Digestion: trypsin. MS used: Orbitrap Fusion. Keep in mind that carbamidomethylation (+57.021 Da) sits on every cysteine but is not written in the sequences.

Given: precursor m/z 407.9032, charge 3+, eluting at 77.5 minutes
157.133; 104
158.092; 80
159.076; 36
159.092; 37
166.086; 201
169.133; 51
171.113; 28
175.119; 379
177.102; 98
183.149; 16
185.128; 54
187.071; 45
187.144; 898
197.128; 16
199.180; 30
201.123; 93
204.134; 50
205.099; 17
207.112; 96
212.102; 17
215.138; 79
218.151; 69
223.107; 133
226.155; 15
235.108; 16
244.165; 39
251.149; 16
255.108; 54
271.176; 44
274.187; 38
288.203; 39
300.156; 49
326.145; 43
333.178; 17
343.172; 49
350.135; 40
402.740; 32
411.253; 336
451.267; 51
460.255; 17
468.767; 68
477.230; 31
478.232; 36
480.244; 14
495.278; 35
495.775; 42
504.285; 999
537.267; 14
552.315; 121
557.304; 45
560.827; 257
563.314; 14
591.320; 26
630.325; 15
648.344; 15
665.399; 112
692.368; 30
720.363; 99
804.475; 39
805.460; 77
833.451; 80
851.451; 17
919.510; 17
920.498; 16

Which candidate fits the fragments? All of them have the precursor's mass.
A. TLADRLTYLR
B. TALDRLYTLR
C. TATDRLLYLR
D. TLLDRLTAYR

A (TLADRLTYLR). Matches among the b and y ions: 11 for A, 9 for B, 4 for C and 4 for D.

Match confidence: 99%
Matched peaks:
157.133 int. LA-CO
158.092 y1-NH3
159.076 int. AD-CO
175.119 y1
185.128 int. LA
187.071 int. AD
187.144 a2
197.128 b2-H2O
215.138 b2
271.176 y2-NH3
288.203 y2
300.156 int. LAD
343.172 int. ADR
402.740 y6-NH3^2
411.253 y6^2
451.267 y3
460.255 y7-NH3^2
468.767 y7^2
495.278 y8-H2O^2
495.775 y8-NH3^2
504.285 y8^2
552.315 y4
557.304 b5
560.827 y9^2
665.399 y5
804.475 y6-NH3